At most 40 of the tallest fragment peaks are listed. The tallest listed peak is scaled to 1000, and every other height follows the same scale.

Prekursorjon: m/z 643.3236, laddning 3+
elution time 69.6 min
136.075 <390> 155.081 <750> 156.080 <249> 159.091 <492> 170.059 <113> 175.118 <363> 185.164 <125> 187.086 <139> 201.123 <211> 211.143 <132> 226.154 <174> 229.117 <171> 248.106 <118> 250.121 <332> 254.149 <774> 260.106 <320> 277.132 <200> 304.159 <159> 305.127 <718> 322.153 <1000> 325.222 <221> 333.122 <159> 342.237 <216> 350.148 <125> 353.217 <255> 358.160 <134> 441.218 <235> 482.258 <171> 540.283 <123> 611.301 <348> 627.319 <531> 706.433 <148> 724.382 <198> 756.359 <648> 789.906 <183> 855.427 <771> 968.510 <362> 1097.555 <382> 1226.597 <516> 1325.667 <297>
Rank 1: WYPGVVEEIVESVHER
Certainty: 99%
PTMs: none | Elemental formula: C88H130N22O27 | Mass error: +0.7 ppm | Share of listed intensity explained: 72% | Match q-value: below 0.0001 | From protein: Cation/H+ exchanger transmembrane domain-containing protein (PHATRDRAFT_50516, B7GEC5) | Taxon: Phaeodactylum tricornutum | Neutral mass: 1926.949 Da | Residues whose order the peaks leave open: W1-Y2, P3-V5
Assignments:
136.075: immonium Y
155.081: internal PG
159.091: immonium W
175.118: y1
201.123: internal VE-CO
229.117: internal VE
254.149: internal PGV
304.159: y2
322.153: a2
350.148: b2
353.217: internal PGVV
358.160: internal VEE
441.218: y3
482.258: internal PGVVE
540.283: y4
611.301: internal PGVVEE
627.319: y5
756.359: y6
789.906: y14²⁺
855.427: y7
968.510: y8
1097.555: y9
1226.597: y10
1325.667: y11

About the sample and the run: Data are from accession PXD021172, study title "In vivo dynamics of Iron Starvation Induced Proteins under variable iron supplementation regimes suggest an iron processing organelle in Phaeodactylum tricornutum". The sample analysed here came from Phaeodactylum tricornutum. Sample details: material: cells. Protease used: trypsin. Note that the instrument was Q Exactive Plus.